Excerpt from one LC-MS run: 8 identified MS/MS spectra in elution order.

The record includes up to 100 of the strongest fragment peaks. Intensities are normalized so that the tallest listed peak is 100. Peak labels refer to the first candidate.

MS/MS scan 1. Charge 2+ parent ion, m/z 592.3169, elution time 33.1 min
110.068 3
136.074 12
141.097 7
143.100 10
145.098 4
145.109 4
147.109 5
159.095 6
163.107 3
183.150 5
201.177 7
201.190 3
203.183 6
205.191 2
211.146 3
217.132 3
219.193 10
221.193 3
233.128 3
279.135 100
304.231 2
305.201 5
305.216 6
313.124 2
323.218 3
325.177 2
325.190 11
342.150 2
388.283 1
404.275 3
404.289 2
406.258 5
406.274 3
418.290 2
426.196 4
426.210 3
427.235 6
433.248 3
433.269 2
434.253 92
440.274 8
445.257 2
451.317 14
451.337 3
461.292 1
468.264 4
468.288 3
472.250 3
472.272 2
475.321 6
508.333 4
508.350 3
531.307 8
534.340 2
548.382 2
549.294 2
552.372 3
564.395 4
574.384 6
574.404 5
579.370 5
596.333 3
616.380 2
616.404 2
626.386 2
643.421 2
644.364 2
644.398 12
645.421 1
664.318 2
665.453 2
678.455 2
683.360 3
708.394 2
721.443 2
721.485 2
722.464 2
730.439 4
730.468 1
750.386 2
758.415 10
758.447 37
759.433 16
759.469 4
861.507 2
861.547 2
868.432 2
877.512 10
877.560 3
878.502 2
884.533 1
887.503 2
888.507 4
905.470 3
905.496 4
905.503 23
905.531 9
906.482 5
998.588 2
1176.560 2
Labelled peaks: 136.07 (Y immonium) | 183.15 (PL-CO internal) | 211.15 (PL internal) | 279.14 (y2) | 325.19 (PLN internal) | 406.26 (a1) | 426.20 (y3) | 434.25 (b1) | 531.31 (b2) | 616.40 (a3) | 626.39 (b3-H2O) | 644.40 (b3) | 730.44 (a4) | 750.39 (y6) | 758.45 (b4) | 877.51 (a5) | 887.50 (b5-H2O) | 905.50 (b5)
Putative IDs: {"(itraq8)-EPLNFPY": "95%"}
Mods: an iTRAQ 8-plex tag on the N-terminus; Chemical formula: C50[13C]7H82N11[15N]O15; Stretches of unproven order: P6-Y7

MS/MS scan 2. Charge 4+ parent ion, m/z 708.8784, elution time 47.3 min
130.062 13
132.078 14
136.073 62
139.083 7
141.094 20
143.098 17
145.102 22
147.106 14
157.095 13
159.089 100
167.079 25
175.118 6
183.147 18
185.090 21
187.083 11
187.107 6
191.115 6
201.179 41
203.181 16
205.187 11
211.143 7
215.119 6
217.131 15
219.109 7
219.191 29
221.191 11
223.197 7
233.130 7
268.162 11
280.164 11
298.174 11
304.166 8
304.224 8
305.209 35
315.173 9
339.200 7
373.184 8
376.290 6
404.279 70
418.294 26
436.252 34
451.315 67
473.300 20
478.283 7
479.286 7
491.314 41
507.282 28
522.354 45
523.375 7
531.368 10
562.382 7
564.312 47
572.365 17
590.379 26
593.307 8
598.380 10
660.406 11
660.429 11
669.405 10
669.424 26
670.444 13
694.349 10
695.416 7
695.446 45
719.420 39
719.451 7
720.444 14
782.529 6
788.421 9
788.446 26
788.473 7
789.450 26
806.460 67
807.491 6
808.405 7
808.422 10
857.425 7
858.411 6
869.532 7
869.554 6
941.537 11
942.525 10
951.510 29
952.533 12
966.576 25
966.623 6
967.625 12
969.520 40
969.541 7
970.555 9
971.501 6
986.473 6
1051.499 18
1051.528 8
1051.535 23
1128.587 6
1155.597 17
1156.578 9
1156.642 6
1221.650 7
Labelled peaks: 436.25 (b1) | 451.32 (y1) | 479.29 (a2) | 507.28 (b2) | 564.31 (b3) | 598.38 (y2) | 695.45 (y3) | 806.46 (y13^2) | 808.42 (b5) | 1051.53 (b7)
Putative IDs: {"(itraq8)-MAGPFQDVAFATPIGATSAPFK(itraq8)": "90%"}
Mods: an iTRAQ 8-plex tag on the N-terminus and an iTRAQ 8-plex tag on K22; Chemical formula: C117[13C]14H202N30[15N]2O35S; Stretches of unproven order: P4-F5, Q6-D7, V8-A9, F10-A19
Apparently also in the isolation window: (itraq8)-VSVESYWPSLFAK(itraq8) (3+), giving 491.31 (b2) | 522.35 (y2) | 590.38 (b3) | 669.42 (y3) | 719.42 (b4) | 869.53 (y5) | 969.52 (b6) | 1155.60 (b7)

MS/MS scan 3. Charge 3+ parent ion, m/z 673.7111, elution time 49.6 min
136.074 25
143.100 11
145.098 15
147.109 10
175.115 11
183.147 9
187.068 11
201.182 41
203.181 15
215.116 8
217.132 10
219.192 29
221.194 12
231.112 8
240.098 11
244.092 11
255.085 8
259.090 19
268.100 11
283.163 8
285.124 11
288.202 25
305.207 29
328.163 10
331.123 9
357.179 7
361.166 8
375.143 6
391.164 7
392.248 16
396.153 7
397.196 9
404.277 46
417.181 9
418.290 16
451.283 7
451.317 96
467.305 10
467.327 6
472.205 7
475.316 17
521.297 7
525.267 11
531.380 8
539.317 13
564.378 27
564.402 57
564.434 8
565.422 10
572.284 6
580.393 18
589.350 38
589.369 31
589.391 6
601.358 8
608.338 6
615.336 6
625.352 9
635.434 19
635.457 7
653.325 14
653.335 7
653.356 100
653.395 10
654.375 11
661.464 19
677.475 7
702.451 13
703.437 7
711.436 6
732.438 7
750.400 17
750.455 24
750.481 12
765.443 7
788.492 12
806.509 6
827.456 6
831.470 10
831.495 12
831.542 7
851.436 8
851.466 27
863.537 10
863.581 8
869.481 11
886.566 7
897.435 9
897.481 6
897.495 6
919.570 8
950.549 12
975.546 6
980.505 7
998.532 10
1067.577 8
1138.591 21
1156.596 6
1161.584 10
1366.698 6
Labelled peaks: 392.25 (b1) | 451.32 (y1) | 521.30 (b2-H2O) | 539.32 (b2) | 564.40 (y2) | 625.35 (a3) | 635.43 (y3) | 653.36 (b3) | 750.40 (b4) | 750.46 (y4) | 863.54 (y5) | 869.48 (a5) | 897.48 (b5) | 980.51 (b6-H2O) | 998.53 (b6) | 1138.59 (b8-H2O) | 1156.60 (b8) | 1366.70 (b10-H2O)
Putative IDs: {"(itraq8)-SFNPFTSALDALK(itraq8)": "99%"}
Mods: an iTRAQ 8-plex tag on the N-terminus and an iTRAQ 8-plex tag on K13; Chemical formula: C79[13C]14H147N21[15N]2O26; Stretches of unproven order: S7-A8

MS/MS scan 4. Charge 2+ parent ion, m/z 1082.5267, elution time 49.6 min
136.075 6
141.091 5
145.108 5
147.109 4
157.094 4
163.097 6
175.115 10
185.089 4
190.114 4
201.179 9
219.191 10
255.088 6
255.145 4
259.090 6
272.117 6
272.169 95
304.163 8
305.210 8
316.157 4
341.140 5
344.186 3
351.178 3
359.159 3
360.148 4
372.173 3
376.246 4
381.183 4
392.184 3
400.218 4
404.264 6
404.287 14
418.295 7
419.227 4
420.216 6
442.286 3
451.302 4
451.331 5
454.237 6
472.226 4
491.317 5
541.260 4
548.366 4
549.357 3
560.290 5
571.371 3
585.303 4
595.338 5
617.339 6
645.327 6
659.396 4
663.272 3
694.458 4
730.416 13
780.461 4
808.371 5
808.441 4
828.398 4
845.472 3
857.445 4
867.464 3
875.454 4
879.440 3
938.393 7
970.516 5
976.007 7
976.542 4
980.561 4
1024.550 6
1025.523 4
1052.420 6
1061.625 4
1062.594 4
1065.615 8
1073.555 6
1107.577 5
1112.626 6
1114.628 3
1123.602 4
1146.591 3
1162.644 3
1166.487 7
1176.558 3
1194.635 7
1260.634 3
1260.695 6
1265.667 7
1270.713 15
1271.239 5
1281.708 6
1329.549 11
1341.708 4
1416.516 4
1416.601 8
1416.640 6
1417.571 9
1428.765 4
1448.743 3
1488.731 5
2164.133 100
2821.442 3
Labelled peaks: 175.12 (y1) | 255.15 (y2-NH3) | 272.17 (y2) | 404.29 (b1) | 491.32 (b2) | 585.30 (y5) | 659.40 (b3-H2O) | 808.44 (b4) | 828.40 (y15-H2O^2) | 970.52 (y9) | 1073.56 (p-H2O^2) | 1123.60 (b7) | 1194.64 (b8) | 1265.67 (b9) | 2164.13 (p)
Putative IDs: {"(itraq8)-VSWMTDVAASINPTDPR": "99%"}
Mods: an iTRAQ 8-plex tag on the N-terminus; Chemical formula: C87[13C]7H150N25[15N]O30S; Stretches of unproven order: W3-M4, T5-V7, S10-N12, P13-D15

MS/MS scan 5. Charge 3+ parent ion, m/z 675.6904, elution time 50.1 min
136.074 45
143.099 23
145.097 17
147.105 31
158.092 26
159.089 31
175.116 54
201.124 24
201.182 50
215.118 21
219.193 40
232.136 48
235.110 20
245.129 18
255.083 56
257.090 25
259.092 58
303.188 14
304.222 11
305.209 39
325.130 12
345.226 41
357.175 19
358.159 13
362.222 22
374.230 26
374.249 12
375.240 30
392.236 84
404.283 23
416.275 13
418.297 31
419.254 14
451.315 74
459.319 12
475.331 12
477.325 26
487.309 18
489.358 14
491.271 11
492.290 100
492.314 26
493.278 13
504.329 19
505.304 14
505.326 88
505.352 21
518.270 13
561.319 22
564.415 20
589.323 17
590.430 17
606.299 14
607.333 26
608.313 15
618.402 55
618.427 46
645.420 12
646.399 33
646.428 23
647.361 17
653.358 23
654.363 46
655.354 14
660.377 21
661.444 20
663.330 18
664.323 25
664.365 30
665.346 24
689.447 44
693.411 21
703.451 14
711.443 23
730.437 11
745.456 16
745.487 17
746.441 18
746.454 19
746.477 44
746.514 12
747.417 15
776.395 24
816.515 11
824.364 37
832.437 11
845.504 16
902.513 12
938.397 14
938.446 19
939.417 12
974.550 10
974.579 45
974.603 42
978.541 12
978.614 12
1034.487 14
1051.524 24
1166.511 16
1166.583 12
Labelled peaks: 158.09 (y1-NH3) | 175.12 (y1) | 305.21 (cleaved tag) | 345.23 (y3) | 357.18 (AGLD internal) | 477.33 (a2) | 487.31 (b2-H2O) | 492.29 (y4) | 505.33 (b2) | 590.43 (a3) | 618.40 (b3) | 689.45 (b4) | 746.48 (b5) | 974.58 (b7)
Putative IDs: {"(itraq8)-SILAGLDLNC(cam)GNFLGR selected as M+1": "85%"}
Mods: an iTRAQ 8-plex tag on the N-terminus and carbamidomethylation on C10; Chemical formula: C81[13C]7H146N25[15N]O26S; Stretches of unproven order: S1-I2, L6-D7, L8-N12, L14-G15

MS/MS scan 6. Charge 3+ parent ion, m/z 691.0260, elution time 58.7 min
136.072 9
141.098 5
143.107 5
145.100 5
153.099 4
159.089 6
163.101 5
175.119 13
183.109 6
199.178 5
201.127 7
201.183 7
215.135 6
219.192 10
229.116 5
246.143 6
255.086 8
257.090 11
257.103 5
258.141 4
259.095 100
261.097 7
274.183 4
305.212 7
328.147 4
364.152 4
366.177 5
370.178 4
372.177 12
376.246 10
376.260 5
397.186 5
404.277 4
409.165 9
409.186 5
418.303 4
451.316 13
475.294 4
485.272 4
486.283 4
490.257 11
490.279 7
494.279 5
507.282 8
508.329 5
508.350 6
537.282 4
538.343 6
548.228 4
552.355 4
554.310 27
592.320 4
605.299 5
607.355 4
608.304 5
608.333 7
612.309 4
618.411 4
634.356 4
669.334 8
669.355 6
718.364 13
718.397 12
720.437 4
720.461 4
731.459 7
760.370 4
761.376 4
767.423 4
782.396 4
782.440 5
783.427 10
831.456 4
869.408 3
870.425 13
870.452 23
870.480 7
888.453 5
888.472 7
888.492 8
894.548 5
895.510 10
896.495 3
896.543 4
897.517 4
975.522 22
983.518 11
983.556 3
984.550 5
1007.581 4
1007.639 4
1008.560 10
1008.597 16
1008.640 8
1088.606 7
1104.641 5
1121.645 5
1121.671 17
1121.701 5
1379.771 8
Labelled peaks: 175.12 (y1) | 274.18 (y2) | 305.21 (cleaved tag) | 376.25 (b1) | 490.26 (y4) | 507.28 (b2) | 605.30 (y5) | 608.33 (b3) | 718.36 (y6) | 831.46 (y7) | 870.43 (b5) | 870.48 (y8-H2O) | 888.47 (y8) | 975.52 (y9) | 983.52 (b6) | 1088.61 (y10)
Putative IDs: {"(itraq8)-AMTFDLLSGILDSEVR": "99%"}
Mods: an iTRAQ 8-plex tag on the N-terminus; Chemical formula: C84[13C]7H151N22[15N]O29S; Stretches of unproven order: F4-D5, S13-E14

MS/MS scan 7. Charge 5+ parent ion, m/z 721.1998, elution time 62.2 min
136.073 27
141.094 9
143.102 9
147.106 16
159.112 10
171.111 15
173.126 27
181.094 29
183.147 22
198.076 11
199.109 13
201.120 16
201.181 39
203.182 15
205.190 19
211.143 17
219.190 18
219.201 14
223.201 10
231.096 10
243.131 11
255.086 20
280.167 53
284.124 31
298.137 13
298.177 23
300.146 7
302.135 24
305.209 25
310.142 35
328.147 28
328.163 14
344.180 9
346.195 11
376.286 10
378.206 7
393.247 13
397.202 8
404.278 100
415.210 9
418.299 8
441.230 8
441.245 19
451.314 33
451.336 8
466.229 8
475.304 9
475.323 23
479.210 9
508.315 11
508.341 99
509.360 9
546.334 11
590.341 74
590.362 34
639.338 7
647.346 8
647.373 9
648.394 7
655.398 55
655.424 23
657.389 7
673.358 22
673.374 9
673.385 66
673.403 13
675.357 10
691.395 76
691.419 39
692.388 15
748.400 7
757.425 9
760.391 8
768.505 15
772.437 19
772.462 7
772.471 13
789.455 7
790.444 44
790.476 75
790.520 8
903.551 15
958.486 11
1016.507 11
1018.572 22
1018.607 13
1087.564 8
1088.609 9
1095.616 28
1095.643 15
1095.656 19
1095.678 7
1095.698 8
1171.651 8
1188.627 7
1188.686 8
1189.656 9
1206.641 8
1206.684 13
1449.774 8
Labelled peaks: 280.17 (PLS-H2O internal) | 284.12 (VDS-H2O internal) | 298.18 (PLS internal) | 302.14 (VDS internal) | 344.18 (TEL internal) | 376.29 (a1) | 378.21 (IYT internal) | 404.28 (b1) | 451.31 (y1) | 475.32 (b2) | 508.34 (y2) | 590.34 (b3) | 655.40 (y3) | 673.39 (b4-H2O) | 691.40 (b4) | 768.51 (y4) | 772.46 (b5-H2O) | 790.48 (b5) | 903.55 (b6) | 1018.57 (b7) | 1095.64 (y7) | 1188.63 (b9-H2O) | 1206.64 (b9)
Putative IDs: {"(itraq8)-VADTVLDSTPLSIYTVDSVLLPTELFGK(itraq8)": "90%"}
Mods: an iTRAQ 8-plex tag on the N-terminus and an iTRAQ 8-plex tag on K28; Chemical formula: C151[13C]14H269N35[15N]2O51; Stretches of unproven order: S8-T9, P10-L21, P22-E24

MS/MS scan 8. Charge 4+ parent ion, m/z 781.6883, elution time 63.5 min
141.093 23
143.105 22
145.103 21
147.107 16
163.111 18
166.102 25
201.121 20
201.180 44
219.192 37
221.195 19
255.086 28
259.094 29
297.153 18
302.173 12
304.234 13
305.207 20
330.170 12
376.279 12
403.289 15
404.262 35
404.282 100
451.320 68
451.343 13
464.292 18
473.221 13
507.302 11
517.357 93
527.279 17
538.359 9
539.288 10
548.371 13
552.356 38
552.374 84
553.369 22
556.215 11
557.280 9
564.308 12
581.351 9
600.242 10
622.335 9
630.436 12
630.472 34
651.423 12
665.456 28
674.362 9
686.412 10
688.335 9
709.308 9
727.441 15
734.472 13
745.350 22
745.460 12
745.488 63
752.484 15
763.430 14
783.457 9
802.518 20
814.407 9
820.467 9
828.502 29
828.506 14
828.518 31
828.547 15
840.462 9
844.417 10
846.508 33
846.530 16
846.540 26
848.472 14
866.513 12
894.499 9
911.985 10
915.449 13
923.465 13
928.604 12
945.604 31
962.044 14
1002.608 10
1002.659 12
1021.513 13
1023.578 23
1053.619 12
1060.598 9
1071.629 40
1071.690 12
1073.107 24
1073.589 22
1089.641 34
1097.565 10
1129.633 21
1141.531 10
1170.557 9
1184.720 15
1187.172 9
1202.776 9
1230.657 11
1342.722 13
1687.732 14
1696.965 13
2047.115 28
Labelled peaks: 302.17 (SLT internal) | 330.17 (LDT internal) | 376.28 (a1) | 404.28 (b1) | 451.32 (y1) | 517.36 (b2) | 552.37 (y2) | 665.46 (y3) | 734.47 (y4-H2O) | 745.49 (b4) | 752.48 (y4) | 783.46 (y11^2) | 828.52 (b5-H2O) | 846.53 (b5) | 866.51 (y5) | 911.99 (y13^2) | 945.60 (b6) | 1002.61 (b7) | 1071.63 (b8-H2O) | 1073.11 (b17^2) | 1089.64 (b8) | 1129.63 (b18^2) | 1184.72 (b9-H2O)
Putative IDs: {"(itraq8)-VILDTVGSIVQESERDVLNSLTK(itraq8)": "99%"}
Mods: an iTRAQ 8-plex tag on the N-terminus and an iTRAQ 8-plex tag on K23; Chemical formula: C122[13C]14H235N35[15N]2O45; Stretches of unproven order: L3-D4, I9-V10, Q11-E12, S13-V17

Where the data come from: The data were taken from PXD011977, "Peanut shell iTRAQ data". Material from Arachis hypogaea was analysed. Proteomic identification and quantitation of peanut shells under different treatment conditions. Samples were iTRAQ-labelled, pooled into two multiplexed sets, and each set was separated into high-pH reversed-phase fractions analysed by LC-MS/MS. The sample: run type: fraction series; material: shell; extract: high-pH reversed-phase peptide fraction; itraq channels: mixed treatment conditions. Enzyme used for proteolysis: trypsin. Mass spectrometer used: TripleTOF 5600.